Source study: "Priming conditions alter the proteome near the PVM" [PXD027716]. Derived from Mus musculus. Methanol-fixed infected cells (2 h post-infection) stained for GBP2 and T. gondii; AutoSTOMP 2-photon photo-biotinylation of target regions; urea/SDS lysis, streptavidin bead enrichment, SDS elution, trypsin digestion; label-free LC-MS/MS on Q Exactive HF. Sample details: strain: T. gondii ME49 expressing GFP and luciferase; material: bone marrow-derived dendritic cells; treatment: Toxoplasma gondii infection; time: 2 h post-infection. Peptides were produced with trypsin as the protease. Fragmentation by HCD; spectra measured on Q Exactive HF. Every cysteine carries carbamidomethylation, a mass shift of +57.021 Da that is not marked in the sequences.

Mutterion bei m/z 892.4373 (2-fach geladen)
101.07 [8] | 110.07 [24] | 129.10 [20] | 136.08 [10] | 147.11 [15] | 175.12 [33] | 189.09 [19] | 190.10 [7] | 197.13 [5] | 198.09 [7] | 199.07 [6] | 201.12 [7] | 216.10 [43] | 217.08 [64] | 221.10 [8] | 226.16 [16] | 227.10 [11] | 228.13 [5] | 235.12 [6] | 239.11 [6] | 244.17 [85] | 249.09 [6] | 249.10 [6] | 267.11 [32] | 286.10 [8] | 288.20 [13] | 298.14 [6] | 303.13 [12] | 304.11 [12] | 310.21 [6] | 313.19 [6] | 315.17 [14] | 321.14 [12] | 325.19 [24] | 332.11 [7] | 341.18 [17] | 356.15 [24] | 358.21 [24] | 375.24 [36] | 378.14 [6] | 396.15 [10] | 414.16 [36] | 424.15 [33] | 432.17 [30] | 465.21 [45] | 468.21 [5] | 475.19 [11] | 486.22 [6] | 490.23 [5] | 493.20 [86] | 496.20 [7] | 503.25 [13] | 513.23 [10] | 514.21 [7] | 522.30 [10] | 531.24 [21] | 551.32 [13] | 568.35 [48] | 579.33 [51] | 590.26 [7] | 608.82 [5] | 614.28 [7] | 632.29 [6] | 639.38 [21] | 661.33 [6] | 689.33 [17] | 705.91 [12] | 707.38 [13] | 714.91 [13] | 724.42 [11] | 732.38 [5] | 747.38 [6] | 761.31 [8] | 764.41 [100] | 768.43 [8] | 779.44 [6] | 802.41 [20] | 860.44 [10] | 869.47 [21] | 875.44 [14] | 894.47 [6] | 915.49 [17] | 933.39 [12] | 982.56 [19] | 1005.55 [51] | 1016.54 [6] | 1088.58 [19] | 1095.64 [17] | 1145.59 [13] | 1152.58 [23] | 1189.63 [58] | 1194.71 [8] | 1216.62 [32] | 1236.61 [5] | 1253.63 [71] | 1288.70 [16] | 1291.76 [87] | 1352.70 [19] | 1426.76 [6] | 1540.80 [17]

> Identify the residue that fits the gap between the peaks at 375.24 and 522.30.
Here the gap is 147.06, a match for phenylalanine (F) with its residue mass of 147.07.

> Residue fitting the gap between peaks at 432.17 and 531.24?
The gap is 99.07, which matches valine (V), residue mass 99.07.

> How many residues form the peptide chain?
The peptide has 16 residues.

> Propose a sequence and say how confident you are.
SESQVTM(ox)LQGQGFSLR
Probability correct: 0.99

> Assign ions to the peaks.
175.12 → y1
288.20 → y2
375.24 → y3
522.30 → y4
579.33 → y5
707.38 → y6
764.41 → y7
1005.55 → y9
1152.58 → y10
1253.63 → y11
1352.70 → y12
217.08 → b2
304.11 → b3
432.17 → b4
531.24 → b5
632.29 → b6
358.21 → y3-NH3
747.38 → y7-NH3
875.44 → y8-NH3
1088.58 → y10-CH4SO
1189.63 → y11-CH4SO
1236.61 → y11-NH3
1288.70 → y12-CH4SO
199.07 → b2-H2O
286.10 → b3-H2O
414.16 → b4-H2O
513.23 → b5-H2O
514.21 → b5-NH3
614.28 → b6-H2O
761.31 → b7-H2O
189.09 → a2
503.25 → a5
860.44 → p-CH4SO++
315.17 → int(SQV)
490.23 → int(TM(ox)LQ)
101.07 → immonium Q

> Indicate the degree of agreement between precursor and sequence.
Theory gives m/z 892.4358; the error is then +1.7 ppm.

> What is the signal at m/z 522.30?
m/z 522.30 is y4: the last 4 residues (FSLR), charge 1+.

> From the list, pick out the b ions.
b2, b3, b4, b5 and b6.